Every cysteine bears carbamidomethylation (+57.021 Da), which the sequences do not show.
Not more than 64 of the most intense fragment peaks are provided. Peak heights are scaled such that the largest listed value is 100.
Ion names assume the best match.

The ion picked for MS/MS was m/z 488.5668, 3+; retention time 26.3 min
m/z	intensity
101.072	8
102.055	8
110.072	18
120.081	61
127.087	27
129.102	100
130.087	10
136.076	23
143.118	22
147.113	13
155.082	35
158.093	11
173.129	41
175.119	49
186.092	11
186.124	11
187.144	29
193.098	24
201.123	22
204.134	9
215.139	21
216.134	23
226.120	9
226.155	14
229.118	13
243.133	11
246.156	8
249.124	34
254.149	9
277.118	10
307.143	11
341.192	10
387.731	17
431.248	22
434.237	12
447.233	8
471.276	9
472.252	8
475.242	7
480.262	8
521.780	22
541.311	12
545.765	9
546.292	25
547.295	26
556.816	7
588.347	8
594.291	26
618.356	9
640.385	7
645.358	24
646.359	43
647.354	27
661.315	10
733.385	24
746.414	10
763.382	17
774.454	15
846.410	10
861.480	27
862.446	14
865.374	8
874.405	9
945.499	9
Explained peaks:
147.113: y1 +K
307.143: y2 +C
865.374: y7
545.765: y9++ +PK
594.291: y10++ +P
277.118: b2 +FE
129.102: y1-H2O
130.087: y1-NH3
249.124: a2
102.055: imm(E)
120.081: imm(F)
Potential peptides:
* FEPPKNSIDECK, 0.90
PTMs: only the fixed ones
Chemical formula: C63H98N16O22S
Monoisotopic mass: 1462.6762 Da
Precursor error: +1.6 ppm
Intensity explained: 24%
Cleavages seen: 5 of 11
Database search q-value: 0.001

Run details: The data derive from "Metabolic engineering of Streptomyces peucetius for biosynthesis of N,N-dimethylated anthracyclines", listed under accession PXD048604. Material from Streptomyces peucetius subsp. caesius was analysed. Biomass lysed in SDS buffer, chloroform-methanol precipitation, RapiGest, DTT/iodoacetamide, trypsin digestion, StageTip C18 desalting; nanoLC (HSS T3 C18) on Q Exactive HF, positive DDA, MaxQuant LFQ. The digest was prepared with trypsin. For these measurements the instrument was Q Exactive HF and fragmentation was done by HCD.